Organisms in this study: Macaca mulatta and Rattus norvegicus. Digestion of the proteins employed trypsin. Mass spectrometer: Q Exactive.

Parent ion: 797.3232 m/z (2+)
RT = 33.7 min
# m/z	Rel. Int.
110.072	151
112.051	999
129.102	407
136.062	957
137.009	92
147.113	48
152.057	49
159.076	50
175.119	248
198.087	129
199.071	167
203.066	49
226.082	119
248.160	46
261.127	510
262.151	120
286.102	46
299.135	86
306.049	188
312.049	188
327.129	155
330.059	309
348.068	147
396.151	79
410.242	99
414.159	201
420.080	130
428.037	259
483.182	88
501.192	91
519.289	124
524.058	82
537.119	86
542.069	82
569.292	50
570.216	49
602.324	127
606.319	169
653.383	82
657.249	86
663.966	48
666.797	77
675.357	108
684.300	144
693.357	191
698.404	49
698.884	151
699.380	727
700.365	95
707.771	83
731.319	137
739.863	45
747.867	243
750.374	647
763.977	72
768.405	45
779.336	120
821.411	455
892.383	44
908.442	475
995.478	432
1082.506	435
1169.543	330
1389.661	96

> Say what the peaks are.
750.37 y8 | 908.44 y10 | 821.41 y9 | 1082.51 y12 | 995.48 y11 | 1169.54 y13 | 175.12 y1 | 414.16 b5-H3PO4 | 693.36 y7 | 606.32 y6 | 327.13 b4-H3PO4 | 684.30 y15-H3PO4++ | 198.09 b3-H3PO4 | 519.29 y5 | 262.15 y2 | 501.19 b6-H3PO4

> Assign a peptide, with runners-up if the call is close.
1. AGS(ph)ESSSSAGSSGSLSR - 0.98

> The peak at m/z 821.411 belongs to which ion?
At m/z 821.411: y9, corresponding to the last 9 residues (AGSSGSLSR), charge 1+.